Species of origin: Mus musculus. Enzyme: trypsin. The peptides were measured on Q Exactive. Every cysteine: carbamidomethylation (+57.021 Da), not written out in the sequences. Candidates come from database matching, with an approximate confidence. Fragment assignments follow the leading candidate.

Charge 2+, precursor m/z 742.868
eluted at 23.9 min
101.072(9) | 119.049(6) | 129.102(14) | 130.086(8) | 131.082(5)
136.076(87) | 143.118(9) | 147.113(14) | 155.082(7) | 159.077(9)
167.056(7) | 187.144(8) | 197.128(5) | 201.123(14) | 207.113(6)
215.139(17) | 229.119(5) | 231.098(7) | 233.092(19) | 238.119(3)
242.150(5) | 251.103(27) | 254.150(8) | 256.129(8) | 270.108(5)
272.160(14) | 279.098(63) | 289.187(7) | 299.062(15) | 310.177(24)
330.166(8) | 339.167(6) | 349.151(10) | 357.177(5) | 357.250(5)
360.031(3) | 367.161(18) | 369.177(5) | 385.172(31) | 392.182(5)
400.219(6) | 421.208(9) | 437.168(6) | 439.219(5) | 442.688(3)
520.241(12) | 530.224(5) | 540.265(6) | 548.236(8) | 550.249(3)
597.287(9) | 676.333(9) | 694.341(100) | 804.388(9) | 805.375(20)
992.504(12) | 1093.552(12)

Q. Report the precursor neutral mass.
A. In daltons, 1483.721, from (m/z − 1.00728) × 2.

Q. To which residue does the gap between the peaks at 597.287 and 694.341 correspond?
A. The interval measures 97.054 and matches proline (P), residue mass 97.053.

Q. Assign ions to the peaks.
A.
- imm. Q, 101.072
- y1-H2O, 129.102
- y1-NH3, 130.086
- internal TG-CO, 131.082
- imm. Y, 136.076
- y1, 147.113
- internal PG, 155.082
- internal TG, 159.077
- internal IT-CO, 187.144
- internal IT-H2O, 197.128
- internal DI-CO, 201.123
- internal IT, 215.139
- internal DI, 229.119
- internal TE, 231.098
- internal PGT-H2O, 238.119
- internal LQ, 242.150
- a2, 251.103
- internal ITG-H2O, 254.150
- internal PGT, 256.129
- internal ITG, 272.160
- b2, 279.098
- y2, 310.177
- internal DIT, 330.166
- internal PGTE, 385.172
- b3, 392.182
- internal TGLQ, 400.219
- y3-H2O, 421.208
- y3, 439.219
- y4, 540.265
- internal PGTEY, 548.236
- b5, 550.249
- y5, 597.287
- y6-H2O, 676.333
- y6, 694.341
- y7-H2O, 804.388
- y7-NH3, 805.375
- y9, 992.504
- y10, 1093.552

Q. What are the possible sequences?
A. YDITGLQPGTEYK 99%

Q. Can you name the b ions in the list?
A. b2, b3 and b5.

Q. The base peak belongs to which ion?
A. The ion y6 gives the peak at m/z 694.341; it corresponds to the last 6 residues (PGTEYK), charge 1+.

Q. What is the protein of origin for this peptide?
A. Tenascin-N (Tnn, Q80Z71), residues 408 to 420.

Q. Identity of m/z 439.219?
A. The peak at m/z 439.219 belongs to y3, i.e. the last 3 residues (EYK), charge 1+.